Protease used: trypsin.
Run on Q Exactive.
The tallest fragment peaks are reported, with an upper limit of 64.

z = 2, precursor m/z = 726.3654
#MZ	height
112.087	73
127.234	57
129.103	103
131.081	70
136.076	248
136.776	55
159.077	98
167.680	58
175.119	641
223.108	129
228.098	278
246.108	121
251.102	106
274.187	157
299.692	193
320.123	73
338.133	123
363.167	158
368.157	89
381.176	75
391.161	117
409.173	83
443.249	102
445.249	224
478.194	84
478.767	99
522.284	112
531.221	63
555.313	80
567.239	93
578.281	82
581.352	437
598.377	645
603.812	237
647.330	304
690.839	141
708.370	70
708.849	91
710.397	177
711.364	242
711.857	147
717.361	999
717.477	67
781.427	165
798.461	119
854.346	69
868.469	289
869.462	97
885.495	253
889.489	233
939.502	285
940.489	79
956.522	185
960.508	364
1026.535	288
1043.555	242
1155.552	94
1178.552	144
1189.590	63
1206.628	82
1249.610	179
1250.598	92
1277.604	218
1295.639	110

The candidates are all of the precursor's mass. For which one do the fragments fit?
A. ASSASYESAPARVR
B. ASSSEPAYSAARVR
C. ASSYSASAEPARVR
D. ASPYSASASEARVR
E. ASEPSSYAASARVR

It's C: ASSYSASAEPARVR.

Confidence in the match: 99%
Ion assignments: 175.119 is y1 | 274.187 is y2 | 598.377 is y5 | 798.461 is y7 | 885.495 is y8 | 443.249 is y8^2+ | 956.522 is y9 | 478.767 is y9^2+ | 1043.555 is y10 | 522.284 is y10^2+ | 1206.628 is y11 | 603.812 is y11^2+ | 647.330 is y12^2+ | 690.839 is y13^2+ | 159.077 is b2 | 246.108 is b3 | 409.173 is b4 | 567.239 is b6 | 854.346 is b9 | 1178.552 is b12 | 1277.604 is b13 | 581.352 is y5-NH3 | 710.397 is y6-NH3 | 781.427 is y7-NH3 | 868.469 is y8-NH3 | 939.502 is y9-NH3 | 1026.535 is y10-NH3 | 1189.590 is y11-NH3 | 228.098 is b3-H2O | 391.161 is b4-H2O | 478.194 is b5-H2O | 131.081 is a2 | 381.176 is a4 | 1249.610 is a13 | 717.361 is p-H2O^2+ | 223.108 is internal SY-CO | 251.102 is internal SY | 320.123 is internal SSY-H2O | 338.133 is internal SSY | 112.087 is imm(R-NH3) | 136.076 is imm(Y)